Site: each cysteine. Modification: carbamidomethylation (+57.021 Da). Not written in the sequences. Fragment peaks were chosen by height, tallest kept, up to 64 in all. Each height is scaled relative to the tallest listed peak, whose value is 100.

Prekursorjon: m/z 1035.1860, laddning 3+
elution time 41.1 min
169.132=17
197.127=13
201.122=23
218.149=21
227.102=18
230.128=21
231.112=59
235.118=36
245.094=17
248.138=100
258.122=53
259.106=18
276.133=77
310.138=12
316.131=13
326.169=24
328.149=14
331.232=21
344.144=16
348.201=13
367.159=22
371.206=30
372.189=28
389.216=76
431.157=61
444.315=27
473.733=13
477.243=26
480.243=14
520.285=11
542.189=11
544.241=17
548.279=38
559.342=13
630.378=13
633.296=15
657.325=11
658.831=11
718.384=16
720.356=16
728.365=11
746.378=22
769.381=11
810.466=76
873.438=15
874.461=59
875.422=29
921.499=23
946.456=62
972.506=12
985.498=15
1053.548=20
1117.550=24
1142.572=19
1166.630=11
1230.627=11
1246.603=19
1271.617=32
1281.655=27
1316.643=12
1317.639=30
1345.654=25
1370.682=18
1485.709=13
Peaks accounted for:
mz,ion
218.15,y2 +AK
331.23,y3 +L
444.32,y4 +I
559.34,y5 +D
630.38,y6 +A
874.46,y8 +PM[Oxidation]
1117.55,y10 +DQ
1230.63,y11 +L
1345.65,y12 +D
276.13,b2 +QF
389.22,b3 +L
201.12,y2-NH3
810.47,y8-CH4SO
1053.55,y10-CH4SO
1166.63,y11-CH4SO
1281.66,y12-CH4SO
258.12,b2-H2O
259.11,b2-NH3
371.21,b3-H2O
372.19,b3-NH3
769.38,b7-H2O
1246.60,b11-NH3
1317.64,b12-NH3
658.83,b12-H2O²⁺
248.14,a2
169.13,internal PV-CO
197.13,internal PV
227.10,internal PE
235.12,internal PH
245.09,internal PM[Oxidation]
310.14,internal PET-H2O
316.13,internal PM[Oxidation]A
326.17,internal PVE
328.15,internal PET
344.14,internal EVD
348.20,internal PHL
431.16,internal PM[Oxidation]AD
477.24,internal PHLE
544.24,internal PM[Oxidation]ADI
548.28,internal PHLEA
633.30,internal PETAPH
657.33,internal PM[Oxidation]ADIL
Ranking:
  QFLPETAPHLEAPVEVDLDQPM[Oxidation]ADILAK [0.90]
Modifications: oxidation on M22; Error: -7.1 ppm; Explained intensity: 72%; Source protein: Fumarate hydratase class I (Fjoh_0881, A5FLK6); Residues: 342-369; Species: Flavobacterium johnsoniae; Precursor neutral mass: 3102.536 Da; Order not fixed by the main ion series: Q1-F2, P4-V16, D19-Q20, P21-M22, A27-K28

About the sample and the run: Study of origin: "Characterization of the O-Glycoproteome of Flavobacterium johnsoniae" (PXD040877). Sample from Flavobacterium johnsoniae UW101. Experimental condition: strain: UW101; material: soluble fraction; extract: SDS-PAGE gel bands, trypsin digest. The proteins had been digested by trypsin. The instrument used was Orbitrap Fusion Lumos.